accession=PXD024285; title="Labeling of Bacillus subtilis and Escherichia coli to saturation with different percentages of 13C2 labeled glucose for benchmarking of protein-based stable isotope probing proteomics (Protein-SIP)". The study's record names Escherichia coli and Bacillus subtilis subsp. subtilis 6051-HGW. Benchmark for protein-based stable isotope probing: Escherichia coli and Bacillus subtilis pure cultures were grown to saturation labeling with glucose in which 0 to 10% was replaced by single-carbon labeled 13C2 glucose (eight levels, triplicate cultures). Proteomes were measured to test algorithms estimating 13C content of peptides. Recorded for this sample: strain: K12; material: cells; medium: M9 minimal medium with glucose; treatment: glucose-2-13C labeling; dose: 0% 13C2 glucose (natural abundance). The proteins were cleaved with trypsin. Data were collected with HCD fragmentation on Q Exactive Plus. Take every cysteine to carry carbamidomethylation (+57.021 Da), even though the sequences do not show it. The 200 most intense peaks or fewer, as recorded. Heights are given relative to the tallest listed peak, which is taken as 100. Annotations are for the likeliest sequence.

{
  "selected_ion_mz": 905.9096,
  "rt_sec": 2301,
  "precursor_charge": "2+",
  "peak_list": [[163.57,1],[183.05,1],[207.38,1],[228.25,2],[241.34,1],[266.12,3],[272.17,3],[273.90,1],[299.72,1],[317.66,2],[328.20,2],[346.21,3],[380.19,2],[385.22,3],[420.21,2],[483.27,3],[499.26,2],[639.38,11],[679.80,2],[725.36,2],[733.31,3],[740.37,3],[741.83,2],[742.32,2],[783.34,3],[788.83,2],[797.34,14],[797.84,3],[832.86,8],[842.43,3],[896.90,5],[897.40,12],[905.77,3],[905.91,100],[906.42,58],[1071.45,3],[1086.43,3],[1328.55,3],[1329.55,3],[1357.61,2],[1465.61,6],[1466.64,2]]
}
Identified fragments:
mz,ion
266.12,HQ internal
328.20,y3-H2O
346.21,y3
385.22,b3
483.27,y4
499.26,b4
725.36,b6
733.31,b12++
740.37,y6
788.83,b13-NH3++
797.34,b13++
797.84,b13++ 13C
832.86,b14++
896.90,precursor-H2O++
897.40,precursor-NH3++
905.91,precursor++
906.42,precursor++ 13C
1071.45,b9
1328.55,b11
1329.55,b11 13C
1465.61,b12
Putative peptide: LRDNPECADQEHQAK [0.99]
Formula: C72H115N25O28S
Monoisotopic mass: 1809.8064 Da
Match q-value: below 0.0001
Protein: Phosphoribosylformylglycinamidine synthase (purL, Q8XA46)
Position in protein: 995-1009
Protein's organism: Escherichia coli
Neutral mass: 1809.805 Da
Order taken from the database: L1-D3, P5-E6, C7-D9, Q10-E11